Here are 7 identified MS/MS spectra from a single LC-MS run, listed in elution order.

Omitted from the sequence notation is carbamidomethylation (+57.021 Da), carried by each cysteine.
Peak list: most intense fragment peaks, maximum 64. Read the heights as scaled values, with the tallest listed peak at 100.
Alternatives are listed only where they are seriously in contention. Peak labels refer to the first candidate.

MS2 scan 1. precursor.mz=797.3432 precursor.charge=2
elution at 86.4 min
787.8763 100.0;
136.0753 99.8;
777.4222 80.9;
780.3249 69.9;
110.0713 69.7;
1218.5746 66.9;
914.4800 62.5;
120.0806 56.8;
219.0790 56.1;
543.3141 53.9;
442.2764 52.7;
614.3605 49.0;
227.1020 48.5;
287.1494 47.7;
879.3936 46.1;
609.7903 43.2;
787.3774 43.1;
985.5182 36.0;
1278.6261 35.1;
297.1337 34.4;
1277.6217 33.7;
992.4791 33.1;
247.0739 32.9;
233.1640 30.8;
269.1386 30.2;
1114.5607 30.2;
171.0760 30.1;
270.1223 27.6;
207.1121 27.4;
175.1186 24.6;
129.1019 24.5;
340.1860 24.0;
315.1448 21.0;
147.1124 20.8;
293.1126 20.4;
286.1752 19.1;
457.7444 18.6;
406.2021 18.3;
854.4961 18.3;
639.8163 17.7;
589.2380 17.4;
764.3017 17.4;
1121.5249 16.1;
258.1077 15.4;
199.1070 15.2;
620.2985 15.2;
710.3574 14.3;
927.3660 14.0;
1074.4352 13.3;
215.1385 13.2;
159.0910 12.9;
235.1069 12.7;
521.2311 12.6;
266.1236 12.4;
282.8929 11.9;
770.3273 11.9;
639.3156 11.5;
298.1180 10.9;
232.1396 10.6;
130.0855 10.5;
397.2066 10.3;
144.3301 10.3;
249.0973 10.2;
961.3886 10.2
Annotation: y1 +R (175.1186) | y2 +G (232.1396) | y4 +SS (406.2021) | y5 +D (521.2311) | y6 +V (620.2985) | y7 +C (780.3249) | y8 +V (879.3936) | y9 +L (992.4791) | y10 +E (1121.5249) | y11 +P (1218.5746) | y11++ (609.7903) | b2 +DM (247.0739) | a2 (219.0790) | int PEL (340.1860)
First choice: DMEPELVCVDSSGR
Confidence in the match: fairly confident
Calculated monoisotopic mass: 1592.6811 Da
Another precursor seems to contribute: QWYEAHYATPLGR/2 at m/z 796.39, with b2 (315.1448) | y4 (442.2764) | y6 (614.3605) | y7 (777.4222) | y8 (914.4800) | y9 (985.5182) | y10 (1114.5607) | y11 (1277.6217)

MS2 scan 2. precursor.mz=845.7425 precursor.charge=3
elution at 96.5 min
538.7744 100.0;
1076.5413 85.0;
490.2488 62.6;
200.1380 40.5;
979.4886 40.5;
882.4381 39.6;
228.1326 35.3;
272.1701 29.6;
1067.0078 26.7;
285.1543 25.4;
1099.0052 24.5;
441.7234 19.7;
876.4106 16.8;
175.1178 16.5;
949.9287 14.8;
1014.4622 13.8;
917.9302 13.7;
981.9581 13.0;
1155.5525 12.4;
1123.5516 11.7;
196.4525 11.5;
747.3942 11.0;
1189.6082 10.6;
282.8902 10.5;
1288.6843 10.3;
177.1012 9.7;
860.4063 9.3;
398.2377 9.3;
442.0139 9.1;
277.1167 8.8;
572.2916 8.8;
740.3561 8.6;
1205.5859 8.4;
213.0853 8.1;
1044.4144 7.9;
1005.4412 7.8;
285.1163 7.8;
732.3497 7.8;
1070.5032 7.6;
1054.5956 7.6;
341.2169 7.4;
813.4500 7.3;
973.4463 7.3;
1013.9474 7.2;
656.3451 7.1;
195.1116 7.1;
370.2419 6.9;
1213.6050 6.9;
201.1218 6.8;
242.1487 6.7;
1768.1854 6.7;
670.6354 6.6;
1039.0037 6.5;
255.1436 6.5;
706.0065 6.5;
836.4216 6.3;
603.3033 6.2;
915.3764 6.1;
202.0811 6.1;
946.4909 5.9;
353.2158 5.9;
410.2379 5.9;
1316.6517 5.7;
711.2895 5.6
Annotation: y1 +R (175.1178) | y2 +P (272.1701) | y5 +QQQ (656.3451) | y7 +PE (882.4381) | y7++ (441.7234) | y8 +P (979.4886) | y8++ (490.2488) | y9 +P (1076.5413) | y9++ (538.7744) | y10 +E (1205.5859) | b3 +GLN (285.1543) | b4 +I (398.2377) | y2-NH3 (255.1436) | y13-NH3++ (732.3497) | a4 (370.2419) | int PP (195.1116) | int LN-CO (200.1380) | int PD (213.0853) | int LN (228.1326) | int FE (277.1167) | int LNI (341.2169)
First choice: GLNIGPDTEGTAGFEPPPEQQQPR
Confidence in the match: fairly confident
Calculated monoisotopic mass: 2534.2037 Da

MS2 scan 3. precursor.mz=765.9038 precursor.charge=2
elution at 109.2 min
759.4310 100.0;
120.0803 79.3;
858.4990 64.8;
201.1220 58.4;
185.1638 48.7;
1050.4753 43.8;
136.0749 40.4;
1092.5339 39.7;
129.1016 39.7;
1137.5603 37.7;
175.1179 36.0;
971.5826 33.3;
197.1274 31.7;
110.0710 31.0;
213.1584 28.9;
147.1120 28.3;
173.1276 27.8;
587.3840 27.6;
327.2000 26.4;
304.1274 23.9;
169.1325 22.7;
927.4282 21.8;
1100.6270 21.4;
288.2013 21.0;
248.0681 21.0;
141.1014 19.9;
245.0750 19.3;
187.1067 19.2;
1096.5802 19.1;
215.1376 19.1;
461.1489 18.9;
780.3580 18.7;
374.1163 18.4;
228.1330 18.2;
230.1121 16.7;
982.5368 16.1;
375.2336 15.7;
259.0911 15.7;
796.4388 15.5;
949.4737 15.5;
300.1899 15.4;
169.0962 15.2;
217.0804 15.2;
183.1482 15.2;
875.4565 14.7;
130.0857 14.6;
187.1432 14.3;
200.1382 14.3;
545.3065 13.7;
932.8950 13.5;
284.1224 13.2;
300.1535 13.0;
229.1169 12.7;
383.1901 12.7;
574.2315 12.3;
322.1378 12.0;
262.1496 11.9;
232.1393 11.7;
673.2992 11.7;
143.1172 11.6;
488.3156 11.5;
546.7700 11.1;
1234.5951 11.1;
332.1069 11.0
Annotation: y1 +R (175.1179) | y2 +S (262.1496) | y3 +I (375.2336) | y4 +I (488.3156) | y5 +V (587.3840) | y7 +GD (759.4310) | y8 +V (858.4990) | y9 +L (971.5826) | y10 +E (1100.6270) | b2 +VS (187.1067) | b6 (673.2992) | b2-H2O (169.0962) | b3-H2O (284.1224) | int SDE (332.1069) | int DEE (374.1163) | int SDEE (461.1489)
First choice: VSDEELVGDVIISR
Confidence in the match: confident
Calculated monoisotopic mass: 1529.7937 Da

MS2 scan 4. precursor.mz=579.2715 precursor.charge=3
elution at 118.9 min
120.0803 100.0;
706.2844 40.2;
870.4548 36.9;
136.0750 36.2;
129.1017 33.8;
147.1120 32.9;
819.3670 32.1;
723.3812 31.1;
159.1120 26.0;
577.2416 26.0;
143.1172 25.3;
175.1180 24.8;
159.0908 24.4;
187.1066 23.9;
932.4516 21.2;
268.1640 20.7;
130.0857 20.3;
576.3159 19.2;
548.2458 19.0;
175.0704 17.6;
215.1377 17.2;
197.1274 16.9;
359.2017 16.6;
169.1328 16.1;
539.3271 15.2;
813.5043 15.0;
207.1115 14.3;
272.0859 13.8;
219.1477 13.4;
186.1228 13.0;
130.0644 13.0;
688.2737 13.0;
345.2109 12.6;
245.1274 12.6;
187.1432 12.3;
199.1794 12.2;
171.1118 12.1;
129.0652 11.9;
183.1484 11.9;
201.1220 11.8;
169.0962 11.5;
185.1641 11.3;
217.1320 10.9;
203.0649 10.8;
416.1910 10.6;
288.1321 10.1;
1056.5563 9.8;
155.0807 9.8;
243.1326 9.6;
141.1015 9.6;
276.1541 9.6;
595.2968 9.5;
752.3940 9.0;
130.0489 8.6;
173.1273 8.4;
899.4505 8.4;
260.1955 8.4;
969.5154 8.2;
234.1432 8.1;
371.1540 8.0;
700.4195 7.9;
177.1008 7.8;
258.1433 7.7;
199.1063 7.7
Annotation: y1 +K (147.1120) | y2 +E (276.1541) | y5 +GDE (577.2416) | y6 +E (706.2844) | y7 +L (819.3670) | y8 +L (932.4516) | b2 +DS (203.0649) | y1-H2O (129.1017) | y1-NH3 (130.0857) | y2-H2O (258.1433) | y6-H2O (688.2737) | b3-H2O (272.0859) | b4-H2O (371.1540) | a2 (175.0704) | int TWQ (416.1910) | imm. W (159.0908)
First choice: DSSVTWQLLEGDEEK
Confidence in the match: confident
Calculated monoisotopic mass: 1734.7948 Da
Another precursor seems to contribute: VSVFFGGMAIK/2 at m/z 578.31, with b2 (187.1066) | y2 (260.1955) | y6 (576.3159) | y7 (723.3812) | y8 (870.4548) | y9 (969.5154)

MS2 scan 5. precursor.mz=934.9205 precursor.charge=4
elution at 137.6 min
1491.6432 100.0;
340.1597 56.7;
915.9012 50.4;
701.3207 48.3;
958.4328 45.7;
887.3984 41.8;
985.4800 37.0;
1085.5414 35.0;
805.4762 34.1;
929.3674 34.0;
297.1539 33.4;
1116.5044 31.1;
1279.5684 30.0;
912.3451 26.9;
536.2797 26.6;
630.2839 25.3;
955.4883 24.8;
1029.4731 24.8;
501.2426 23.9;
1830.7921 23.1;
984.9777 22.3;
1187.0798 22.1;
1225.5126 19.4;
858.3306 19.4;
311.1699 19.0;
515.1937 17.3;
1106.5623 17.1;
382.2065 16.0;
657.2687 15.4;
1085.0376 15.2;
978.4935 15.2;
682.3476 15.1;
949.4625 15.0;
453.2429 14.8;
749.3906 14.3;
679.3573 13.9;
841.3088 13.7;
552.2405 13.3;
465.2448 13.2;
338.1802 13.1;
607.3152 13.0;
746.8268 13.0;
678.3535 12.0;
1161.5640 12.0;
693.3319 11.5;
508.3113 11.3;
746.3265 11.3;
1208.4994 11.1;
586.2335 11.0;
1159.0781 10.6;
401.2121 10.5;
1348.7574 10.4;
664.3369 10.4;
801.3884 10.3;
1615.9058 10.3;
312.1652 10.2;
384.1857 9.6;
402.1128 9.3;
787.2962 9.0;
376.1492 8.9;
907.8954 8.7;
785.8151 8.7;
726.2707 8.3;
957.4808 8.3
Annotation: y2 +YR (338.1802) | y3 +Y (501.2426) | y4 +E (630.2839) | y5 +A (701.3207) | y6 +W (887.3984) | y7 +A (958.4328) | y8 +A (1029.4731) | y9 +S (1116.5044) | y10 +Y (1279.5684) | y12 +PD (1491.6432) | y12++ (746.3265) | y16 (1830.7921) | y16++ (915.9012) | b7 (787.2962) | b8 +A (858.3306) | b9 +A (929.3674) | b12 +PQA (1225.5126) | b8-NH3 (841.3088) | b9-NH3 (912.3451) | b12-NH3 (1208.4994) | int APQ (297.1539) | int APAA (311.1699) | int QPGG (340.1597) | int PDY (376.1492) | int PAAAA (382.2065) | int TQPG (384.1857) | int PAAAAA (453.2429) | int PQAPA (465.2448) | int PQAPAA (536.2797) | int PGGQPD (552.2405) | y12++ isotope (746.8268)
First choice: DAWDNGQAAPQAPAAAAATQPGGQPDYSAAWAEYYR
Confidence in the match: fairly confident
Calculated monoisotopic mass: 3735.6615 Da

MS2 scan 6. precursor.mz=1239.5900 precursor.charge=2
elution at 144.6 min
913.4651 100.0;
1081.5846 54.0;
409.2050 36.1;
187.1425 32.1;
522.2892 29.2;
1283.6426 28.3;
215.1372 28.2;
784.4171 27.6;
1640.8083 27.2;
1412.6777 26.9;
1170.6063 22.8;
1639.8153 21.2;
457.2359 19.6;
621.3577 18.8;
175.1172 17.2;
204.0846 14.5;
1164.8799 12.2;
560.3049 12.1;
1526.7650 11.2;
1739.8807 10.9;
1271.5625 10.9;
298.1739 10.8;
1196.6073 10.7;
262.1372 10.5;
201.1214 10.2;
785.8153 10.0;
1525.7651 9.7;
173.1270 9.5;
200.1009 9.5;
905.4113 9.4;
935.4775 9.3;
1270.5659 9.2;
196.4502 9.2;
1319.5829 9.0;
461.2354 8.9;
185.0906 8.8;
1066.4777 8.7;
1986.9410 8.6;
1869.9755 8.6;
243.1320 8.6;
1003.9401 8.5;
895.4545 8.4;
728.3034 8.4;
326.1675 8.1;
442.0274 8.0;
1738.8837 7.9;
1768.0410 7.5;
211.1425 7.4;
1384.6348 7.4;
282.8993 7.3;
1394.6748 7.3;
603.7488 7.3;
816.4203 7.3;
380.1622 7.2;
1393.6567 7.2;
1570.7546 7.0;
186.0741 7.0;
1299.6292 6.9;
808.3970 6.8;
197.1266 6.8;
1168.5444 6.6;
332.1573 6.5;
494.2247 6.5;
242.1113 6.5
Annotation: y2 +DK (262.1372) | y3 +F (409.2050) | y4 +I (522.2892) | y5 +V (621.3577) | y6 +Y (784.4171) | y9 +PSI (1081.5846) | y10 +D (1196.6073) | y11 +S (1283.6426) | y12 +E (1412.6777) | y13 +L (1525.7651) | y14 +N (1639.8153) | y15 +V (1738.8837) | b2 +TL (215.1372) | b9 (1066.4777) | y12-H2O (1394.6748) | b2-H2O (197.1266) | a2 (187.1425) | int PSI (298.1739) | int PSIY (461.2354) | int PSIYV (560.3049) | y13 isotope (1526.7650) | y14 isotope (1640.8083) | y15 isotope (1739.8807)
First choice: TLYDSCVNLESDPSIYVIFDK
Confidence in the match: confident
Calculated monoisotopic mass: 2477.1672 Da

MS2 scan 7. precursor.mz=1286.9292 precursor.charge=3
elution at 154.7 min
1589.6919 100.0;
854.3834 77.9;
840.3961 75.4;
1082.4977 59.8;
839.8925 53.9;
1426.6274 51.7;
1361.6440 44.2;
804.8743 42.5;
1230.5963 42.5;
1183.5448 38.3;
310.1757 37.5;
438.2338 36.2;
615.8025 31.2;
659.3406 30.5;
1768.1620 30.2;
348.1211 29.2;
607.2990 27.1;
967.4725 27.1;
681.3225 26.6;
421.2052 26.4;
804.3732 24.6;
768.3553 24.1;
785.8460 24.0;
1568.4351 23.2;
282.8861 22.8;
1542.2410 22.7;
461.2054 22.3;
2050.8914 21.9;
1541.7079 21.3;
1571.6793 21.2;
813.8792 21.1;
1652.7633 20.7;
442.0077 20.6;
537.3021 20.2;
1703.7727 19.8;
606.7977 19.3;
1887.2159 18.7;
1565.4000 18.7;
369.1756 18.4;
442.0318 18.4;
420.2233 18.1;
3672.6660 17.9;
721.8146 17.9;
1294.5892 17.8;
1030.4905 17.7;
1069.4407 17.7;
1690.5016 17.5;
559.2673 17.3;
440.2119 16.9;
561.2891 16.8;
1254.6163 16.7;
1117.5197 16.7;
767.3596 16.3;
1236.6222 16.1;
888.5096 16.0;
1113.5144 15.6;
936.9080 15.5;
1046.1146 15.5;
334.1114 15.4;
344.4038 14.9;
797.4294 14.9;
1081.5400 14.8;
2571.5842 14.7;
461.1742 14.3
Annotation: y2 +YK (310.1757) | y3 +Q (438.2338) | y4 +V (537.3021) | y6 +DD (767.3596) | y7 +S (854.3834) | y8 +I (967.4725) | y9 +D (1082.4977) | y10 +T (1183.5448) | y12 +DQ (1426.6274) | y13 +Y (1589.6919) | b6 (659.3406) | b9 +NEQ (1030.4905) | b10 +S (1117.5197) | b11 +L (1230.5963) | b12 +M (1361.6440) | y3-H2O (420.2233) | y3-NH3 (421.2052) | y11-NH3 (1294.5892) | y13-H2O (1571.6793) | b4-CH4SO (369.1756) | int SEM (348.1211) | int LSEM (461.2054)
First choice: M(+15.99)IGDLLNEQSLMYTALSEMIYDQTDISDDVQYK
Confidence in the match: fairly confident
Calculated monoisotopic mass: 3857.7573 Da

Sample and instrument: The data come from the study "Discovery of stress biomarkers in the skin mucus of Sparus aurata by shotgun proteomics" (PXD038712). Species: Sparus aurata. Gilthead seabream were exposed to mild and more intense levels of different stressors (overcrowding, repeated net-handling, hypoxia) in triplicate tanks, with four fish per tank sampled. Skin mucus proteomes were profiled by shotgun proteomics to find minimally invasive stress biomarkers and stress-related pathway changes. The sample: material: skin mucus; treatment: hypoxia. Digestion protease: trypsin. What were the spectra measured on? Q Exactive.